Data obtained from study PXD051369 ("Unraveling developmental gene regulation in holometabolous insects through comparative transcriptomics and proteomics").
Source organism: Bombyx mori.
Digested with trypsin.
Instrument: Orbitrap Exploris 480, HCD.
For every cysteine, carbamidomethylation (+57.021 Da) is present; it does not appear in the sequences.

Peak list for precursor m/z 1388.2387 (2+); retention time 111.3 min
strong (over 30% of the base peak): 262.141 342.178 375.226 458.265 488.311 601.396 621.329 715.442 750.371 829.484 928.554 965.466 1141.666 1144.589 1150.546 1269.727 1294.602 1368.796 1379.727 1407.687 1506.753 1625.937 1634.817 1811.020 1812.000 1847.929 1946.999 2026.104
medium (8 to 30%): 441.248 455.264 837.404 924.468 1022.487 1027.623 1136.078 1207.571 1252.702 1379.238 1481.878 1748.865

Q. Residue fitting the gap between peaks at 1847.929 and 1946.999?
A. A gap of 99.070 fits valine (V), residue mass 99.068.

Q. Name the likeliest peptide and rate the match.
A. {"KSLEYESQGQGSIVQNVVNNLIIDK": "99%"}

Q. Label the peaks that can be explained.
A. 262.141 [y2], 342.178 [internal VQN], 375.226 [y3], 441.248 [internal VQNV], 455.264 [internal IVQN], 458.265 [b4], 488.311 [y4], 601.396 [y5], 621.329 [b5], 715.442 [y6], 750.371 [b6], 829.484 [y7], 837.404 [b7], 924.468 [b17 2+], 928.554 [y8], 965.466 [b8], 1022.487 [b9], 1027.623 [y9], 1136.078 [b21-NH3 2+], 1141.666 [y10], 1144.589 [b21 2+], 1150.546 [b10], 1207.571 [b11], 1252.702 [y11-NH3], 1269.727 [y11], 1294.602 [b12], 1368.796 [y12], 1379.238 [precursor-H2O 2+], 1379.727 [precursor-NH3 2+], 1407.687 [b13], 1481.878 [y13], 1506.753 [b14], 1625.937 [y15], 1634.817 [b15], 1748.865 [b16], 1811.020 [y17], 1847.929 [b17], 1946.999 [b18], 2026.104 [y19]

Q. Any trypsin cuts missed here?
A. 1; cleavage was missed after K1.

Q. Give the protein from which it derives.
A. Low molecular mass lipoprotein PBMHP-12 (P09335), residues 52 to 76; number of other genes with the same peptide: 1.

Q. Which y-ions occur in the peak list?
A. y2, y3, y4, y5, y6, y7, y8, y9, y10, y11, y12, y13, y15, y17 and y19.

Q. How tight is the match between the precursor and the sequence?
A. The expected m/z is 1388.2298, making the error +6.4 ppm.